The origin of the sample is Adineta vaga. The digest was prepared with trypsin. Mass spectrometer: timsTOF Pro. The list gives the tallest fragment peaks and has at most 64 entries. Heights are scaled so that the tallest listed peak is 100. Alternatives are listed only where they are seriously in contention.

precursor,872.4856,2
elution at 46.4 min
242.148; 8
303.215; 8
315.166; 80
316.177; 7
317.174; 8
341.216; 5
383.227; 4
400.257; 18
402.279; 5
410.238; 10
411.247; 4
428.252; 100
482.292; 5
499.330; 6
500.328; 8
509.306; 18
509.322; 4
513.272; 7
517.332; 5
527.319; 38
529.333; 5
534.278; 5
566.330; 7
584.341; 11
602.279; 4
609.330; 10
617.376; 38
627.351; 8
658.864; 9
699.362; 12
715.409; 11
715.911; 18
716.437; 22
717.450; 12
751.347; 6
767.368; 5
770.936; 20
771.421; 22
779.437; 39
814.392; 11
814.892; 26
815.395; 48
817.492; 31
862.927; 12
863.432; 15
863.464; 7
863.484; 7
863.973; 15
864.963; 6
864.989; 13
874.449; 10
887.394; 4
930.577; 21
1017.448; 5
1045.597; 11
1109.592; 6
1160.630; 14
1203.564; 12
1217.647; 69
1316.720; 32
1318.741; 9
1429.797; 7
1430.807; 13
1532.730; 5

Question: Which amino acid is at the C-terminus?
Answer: That is arginine (R).

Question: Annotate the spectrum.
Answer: y2 (303.215) | b3 (315.166) | int VQL (341.216) | a4 (400.257) | y3 (402.279) | b4-H2O (410.238) | b4 (428.252) | b5-H2O (509.306) | b5 (527.319) | b6-H2O (566.330) | b6 (584.341) | y11²⁺ (609.330) | y5 (617.376) | y12²⁺ (658.864) | b7 (699.362) | y13²⁺ (715.409) | y13²⁺+i (715.911) | y6 (716.437) | y14²⁺ (779.437) | b8 (814.392) | y7 (817.492) | p-H2O²⁺ (863.484) | p-NH3²⁺ (863.973) | y8 (930.577) | y9 (1045.597) | b11-H2O (1109.592) | y10 (1160.630) | y11 (1217.647) | y12 (1316.720) | y13 (1429.797)

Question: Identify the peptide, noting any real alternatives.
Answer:
* SVQLVGDDLTVTNVKR [almost certain, 99%]